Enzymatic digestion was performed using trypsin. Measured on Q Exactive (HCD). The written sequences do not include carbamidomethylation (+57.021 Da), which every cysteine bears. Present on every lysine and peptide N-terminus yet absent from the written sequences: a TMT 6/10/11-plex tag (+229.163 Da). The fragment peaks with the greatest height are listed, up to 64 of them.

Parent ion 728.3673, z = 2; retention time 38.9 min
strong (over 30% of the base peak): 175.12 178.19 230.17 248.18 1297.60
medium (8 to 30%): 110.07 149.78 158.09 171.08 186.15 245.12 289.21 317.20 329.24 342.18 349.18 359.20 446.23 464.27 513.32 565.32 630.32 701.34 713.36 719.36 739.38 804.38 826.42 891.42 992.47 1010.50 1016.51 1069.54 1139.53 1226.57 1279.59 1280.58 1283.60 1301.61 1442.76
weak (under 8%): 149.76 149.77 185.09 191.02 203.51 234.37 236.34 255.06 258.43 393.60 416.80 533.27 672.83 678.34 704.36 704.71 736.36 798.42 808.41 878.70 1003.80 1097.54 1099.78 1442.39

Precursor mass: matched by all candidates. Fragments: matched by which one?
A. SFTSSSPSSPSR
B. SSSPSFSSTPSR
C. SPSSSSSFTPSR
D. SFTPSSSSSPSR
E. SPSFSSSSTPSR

Which one? A, SFTSSSPSSPSR. Counting the matched b and y ions gives 16 for A, 5 for B, 5 for C, 12 for D and 5 for E.

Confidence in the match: firm
What each peak is: 230.17 tag ion | 175.12 y1 | 342.18 y3-NH3 | 719.36 parent-H2O^2+ | 826.42 b6 | 1139.53 y11 | 992.47 y10 | 317.20 b1 | 630.32 y6 | 739.38 b5 | 1010.50 b8 | 359.20 y3 | 289.21 a1 | 891.42 y9 | 245.12 y2-NH3 | 1069.54 a9 | 804.38 y8 | 565.32 b3 | 446.23 y4 | 464.27 b2 | 158.09 y1-NH3 | 808.41 b6-H2O | 798.42 a6 | 1097.54 b9 | 533.27 y5